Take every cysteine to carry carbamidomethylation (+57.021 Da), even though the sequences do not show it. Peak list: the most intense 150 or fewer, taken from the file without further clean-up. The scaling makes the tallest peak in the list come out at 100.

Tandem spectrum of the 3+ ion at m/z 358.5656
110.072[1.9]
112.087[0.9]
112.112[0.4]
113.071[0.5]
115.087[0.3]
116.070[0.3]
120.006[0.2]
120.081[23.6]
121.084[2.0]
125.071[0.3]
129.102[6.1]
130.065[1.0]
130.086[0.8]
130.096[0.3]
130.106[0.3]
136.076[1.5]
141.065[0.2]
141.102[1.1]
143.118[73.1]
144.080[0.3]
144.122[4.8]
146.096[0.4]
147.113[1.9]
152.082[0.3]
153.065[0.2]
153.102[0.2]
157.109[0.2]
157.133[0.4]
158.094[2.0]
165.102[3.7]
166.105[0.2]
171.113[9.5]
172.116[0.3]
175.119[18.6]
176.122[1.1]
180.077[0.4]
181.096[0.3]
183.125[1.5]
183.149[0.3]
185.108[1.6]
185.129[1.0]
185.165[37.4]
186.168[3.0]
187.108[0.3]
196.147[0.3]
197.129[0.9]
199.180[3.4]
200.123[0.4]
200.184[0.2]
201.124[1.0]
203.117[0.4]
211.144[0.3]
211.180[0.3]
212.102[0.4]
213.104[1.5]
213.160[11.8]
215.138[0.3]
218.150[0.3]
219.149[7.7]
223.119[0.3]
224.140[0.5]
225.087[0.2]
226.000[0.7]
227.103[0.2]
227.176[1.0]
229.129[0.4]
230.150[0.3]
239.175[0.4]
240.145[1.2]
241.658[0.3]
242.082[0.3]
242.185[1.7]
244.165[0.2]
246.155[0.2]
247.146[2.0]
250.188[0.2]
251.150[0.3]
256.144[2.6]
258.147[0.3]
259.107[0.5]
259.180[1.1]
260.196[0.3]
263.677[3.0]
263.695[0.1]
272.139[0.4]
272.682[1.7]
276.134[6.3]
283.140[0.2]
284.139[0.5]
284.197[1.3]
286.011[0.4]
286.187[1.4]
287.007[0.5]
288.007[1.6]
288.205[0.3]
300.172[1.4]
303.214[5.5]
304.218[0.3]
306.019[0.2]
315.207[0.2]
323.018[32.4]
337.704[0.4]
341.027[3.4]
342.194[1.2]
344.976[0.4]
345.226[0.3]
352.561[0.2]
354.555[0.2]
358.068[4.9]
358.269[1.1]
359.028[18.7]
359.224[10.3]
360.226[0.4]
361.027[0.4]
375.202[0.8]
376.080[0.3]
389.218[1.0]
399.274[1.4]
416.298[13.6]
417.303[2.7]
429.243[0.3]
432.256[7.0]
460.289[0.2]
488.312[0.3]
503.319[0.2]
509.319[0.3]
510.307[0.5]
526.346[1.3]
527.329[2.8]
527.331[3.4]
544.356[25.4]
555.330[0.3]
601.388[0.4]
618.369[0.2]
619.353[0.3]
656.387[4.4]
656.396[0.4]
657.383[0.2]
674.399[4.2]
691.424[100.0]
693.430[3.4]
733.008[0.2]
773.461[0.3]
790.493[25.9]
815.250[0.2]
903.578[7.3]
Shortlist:
#1 GILVFQLKR (99%)
Calculated monoisotopic mass: 1072.6757 Da; Precursor error: -0.7 ppm; Intensity explained: 73%; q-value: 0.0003; Taxon: Homo sapiens; Precursor neutral mass: 1072.675 Da; Stretches of unproven order: G1-I2
Assignments:
691.424  y5
143.118  a2
185.165  int LV-CO
790.493  y6
544.356  y4
120.081  imm(F)
175.119  y1
416.298  y3
213.160  int LV
171.113  b2
219.149  int VF-CO
903.578  y7
276.134  int FQ
303.214  y2
144.122  a2 13C
674.399  y5-NH3
199.180  int IL-CO
186.168  int LV-CO 13C
527.329  y4-NH3
417.303  y3 13C
247.146  int VF
158.094  y1-NH3
121.084  imm(F) 13C
272.682  y4++
242.185  int LK
399.274  y3-NH3
286.187  y2-NH3
284.197  b3
526.346  y4-H2O
176.122  y1 13C
389.218  int FQL
227.176  int IL
112.087  imm(R-NH3)
375.202  int VFQ
337.704  y5-NH3++
360.226  int LVF
172.116  b2 13C
773.461  y6-NH3
304.218  y2 13C
200.184  int IL-CO 13C
153.102  b2-H2O
352.561  precursor-H2O+++
157.109  y1-H2O

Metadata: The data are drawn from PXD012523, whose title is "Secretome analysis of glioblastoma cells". This sample is of Homo sapiens origin. Conditions of this sample: strain: LN308 glioblastoma cell line; material: conditioned medium (secretome); medium: serum-free DMEM; extract: ethanol-precipitated proteins, tryptic digest. enzyme=trypsin. Instrument: Q Exactive.